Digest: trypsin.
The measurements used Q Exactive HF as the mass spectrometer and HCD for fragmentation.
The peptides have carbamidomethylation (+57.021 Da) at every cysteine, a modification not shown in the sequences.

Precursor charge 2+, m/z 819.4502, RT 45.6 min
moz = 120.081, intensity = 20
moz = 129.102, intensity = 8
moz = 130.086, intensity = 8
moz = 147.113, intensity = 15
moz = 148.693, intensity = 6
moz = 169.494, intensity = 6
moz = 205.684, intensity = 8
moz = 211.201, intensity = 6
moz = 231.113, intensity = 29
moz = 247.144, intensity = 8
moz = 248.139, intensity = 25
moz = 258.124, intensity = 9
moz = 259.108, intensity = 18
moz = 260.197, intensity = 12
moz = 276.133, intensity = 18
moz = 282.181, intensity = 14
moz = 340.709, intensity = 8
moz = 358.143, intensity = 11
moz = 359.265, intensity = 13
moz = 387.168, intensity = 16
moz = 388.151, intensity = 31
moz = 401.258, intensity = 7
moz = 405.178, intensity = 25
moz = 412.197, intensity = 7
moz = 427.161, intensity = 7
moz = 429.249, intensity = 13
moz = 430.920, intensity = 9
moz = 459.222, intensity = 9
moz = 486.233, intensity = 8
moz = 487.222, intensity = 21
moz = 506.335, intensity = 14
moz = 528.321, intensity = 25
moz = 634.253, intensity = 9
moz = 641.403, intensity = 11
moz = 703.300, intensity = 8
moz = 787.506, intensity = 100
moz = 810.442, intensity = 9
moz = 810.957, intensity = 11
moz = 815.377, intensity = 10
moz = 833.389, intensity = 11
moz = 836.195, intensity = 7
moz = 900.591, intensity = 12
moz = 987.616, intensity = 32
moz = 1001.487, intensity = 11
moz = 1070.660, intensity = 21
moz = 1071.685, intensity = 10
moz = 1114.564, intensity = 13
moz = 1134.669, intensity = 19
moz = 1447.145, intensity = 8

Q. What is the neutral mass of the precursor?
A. Take the m/z, subtract 1.00728, multiply what remains by 2, and you get 1636.886 Da.

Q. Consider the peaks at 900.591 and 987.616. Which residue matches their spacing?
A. A residue mass of 87.032, that of serine (S), matches the observed gap of 87.025.

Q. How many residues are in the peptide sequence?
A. It contains 14 residues.

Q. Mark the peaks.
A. 147.113: y1, 260.197: y2, 359.265: y3, 506.335: y4, 787.506: y7, 900.591: y8, 987.616: y9, 1134.669: y10, 276.133: b2, 405.178: b3, 129.102: y1-18, 130.086: y1-17, 1070.660: y10-64, 258.124: b2-18, 259.108: b2-17, 387.168: b3-18, 388.151: b3-17, 486.233: b4-18, 487.222: b4-17, 634.253: b5-17, 833.389: b7-18, 1001.487: b9-18, 1114.564: b10-18, 248.139: a2, 810.442: parent-18(2+), 247.144: int(FV), 282.181: int(IPA), 429.249: int(PALF), 528.321: int(PALFV), 641.403: int(PALFVL), 120.081: F immonium

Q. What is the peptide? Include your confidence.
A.
1. QFEVM(ox)SIPALFVLK - 0.99